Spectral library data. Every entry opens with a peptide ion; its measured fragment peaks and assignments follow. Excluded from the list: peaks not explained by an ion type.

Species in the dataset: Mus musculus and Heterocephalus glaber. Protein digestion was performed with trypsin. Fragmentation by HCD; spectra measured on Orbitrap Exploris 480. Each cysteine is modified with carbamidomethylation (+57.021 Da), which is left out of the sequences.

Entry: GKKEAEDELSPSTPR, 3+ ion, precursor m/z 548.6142
175.1194 85 y1
199.1089 29 int TP
245.0772 38 int ED
255.1452 49 y2-NH3
272.1720 999 y2
279.1557 99 y5++
379.6864 44 b7++
435.2013 40 b8-H2O++
444.2102 39 b8++
460.2538 108 y4
557.3053 551 y5
643.3391 40 b6
644.3354 269 y6
757.4177 189 y7
887.4233 70 b8
Estimated confidence: confident, 98%

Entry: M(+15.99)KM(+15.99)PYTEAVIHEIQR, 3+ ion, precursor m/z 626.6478
110.0719 277 imm. H
136.0757 121 imm. Y
175.1194 189 y1
212.1393 337 b2-CH4SO
276.1389 392 b2
341.6858 409 y5++
359.1770 329 b3-CH4SO
380.1954 124 int IHE
545.3013 532 y4
598.3232 164 y10++
605.3135 210 precursor-CH4SO+++
605.6503 372 precursor-CH4SO+++ iso1
679.8611 144 y11++
682.3644 999 y5
728.3842 595 y12++
795.4480 722 y6
894.5123 278 y7
965.5669 253 y8
1094.6036 151 y9
1195.6429 340 y10
Estimated confidence: confident, 99%

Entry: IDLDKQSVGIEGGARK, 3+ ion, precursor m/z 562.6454
129.1029 194 y1-H2O
201.1242 270 a2
229.1197 189 b2
300.1632 183 y6-H2O++
488.2939 725 y5
617.3365 862 y6
672.8660 146 y13++
786.9265 358 y15++
787.4390 999 y8
956.5115 222 b9
973.5610 305 y10
Estimated confidence: confident, 99%

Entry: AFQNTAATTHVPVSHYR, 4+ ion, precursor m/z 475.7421
110.0714 190 imm. H
120.0808 526 imm. F
175.1197 65 y1
191.1184 357 a2
219.1121 75 b2
338.1824 76 y2
340.1629 44 int TTH
379.7009 126 y6++
411.1966 44 int ATTH
429.2372 40 y7++
548.2881 59 y9++
562.2763 125 y4
634.3259 80 y11++
661.3433 116 y5
669.8510 77 b13++
758.3953 999 y6
857.4623 123 y7
Estimated confidence: confident, 99%